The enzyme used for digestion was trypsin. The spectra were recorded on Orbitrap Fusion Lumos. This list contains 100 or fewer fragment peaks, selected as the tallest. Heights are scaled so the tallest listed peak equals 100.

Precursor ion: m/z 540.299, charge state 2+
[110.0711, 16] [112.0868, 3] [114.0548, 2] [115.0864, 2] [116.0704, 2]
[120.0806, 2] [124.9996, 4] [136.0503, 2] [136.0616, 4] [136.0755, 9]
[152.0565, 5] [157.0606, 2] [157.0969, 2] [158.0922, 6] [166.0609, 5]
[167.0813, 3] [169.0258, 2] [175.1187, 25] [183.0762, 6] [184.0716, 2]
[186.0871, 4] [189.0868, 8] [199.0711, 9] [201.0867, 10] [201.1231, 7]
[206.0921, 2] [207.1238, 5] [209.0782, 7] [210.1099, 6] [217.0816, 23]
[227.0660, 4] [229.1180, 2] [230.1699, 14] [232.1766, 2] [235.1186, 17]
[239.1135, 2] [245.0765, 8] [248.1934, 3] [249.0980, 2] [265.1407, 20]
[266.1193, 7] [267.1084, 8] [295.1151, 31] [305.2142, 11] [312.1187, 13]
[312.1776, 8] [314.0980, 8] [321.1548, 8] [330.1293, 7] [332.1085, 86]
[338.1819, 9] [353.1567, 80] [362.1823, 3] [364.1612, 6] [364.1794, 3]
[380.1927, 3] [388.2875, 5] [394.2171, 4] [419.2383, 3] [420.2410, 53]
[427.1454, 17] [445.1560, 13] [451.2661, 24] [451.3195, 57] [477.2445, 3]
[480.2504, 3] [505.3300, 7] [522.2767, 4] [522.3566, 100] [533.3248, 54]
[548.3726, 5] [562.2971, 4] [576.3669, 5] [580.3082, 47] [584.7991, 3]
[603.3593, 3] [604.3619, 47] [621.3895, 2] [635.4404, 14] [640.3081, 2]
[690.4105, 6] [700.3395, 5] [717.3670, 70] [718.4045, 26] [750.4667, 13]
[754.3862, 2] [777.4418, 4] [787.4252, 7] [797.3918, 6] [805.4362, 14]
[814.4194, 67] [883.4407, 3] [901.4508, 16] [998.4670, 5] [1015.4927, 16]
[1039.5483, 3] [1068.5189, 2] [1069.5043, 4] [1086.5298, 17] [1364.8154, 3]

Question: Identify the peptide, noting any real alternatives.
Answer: {"(ac)-ASEDIAK(tmtpro)": "99%"}

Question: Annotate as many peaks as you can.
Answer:
114.0548: b1
183.0762: b2-H2O
201.0867: b2
305.2142: intact tag
312.1187: b3-H2O
330.1293: b3
427.1454: b4-H2O
445.1560: b4
451.3195: y1
505.3300: y2-NH3
522.3566: y2
635.4404: y3
750.4667: y4
Another precursor seems to contribute: (tmtpro)-DIANSPHELYR (3+), giving y1 175.1187, y2 338.1819, y3 451.2661, b2 533.3248, y4 580.3082, b3 604.3619, y5 717.3670, b4 718.4045, b5 805.4362, y6 814.4194, y7 901.4508, y8 1015.4927, b7 1039.5483, y9 1086.5298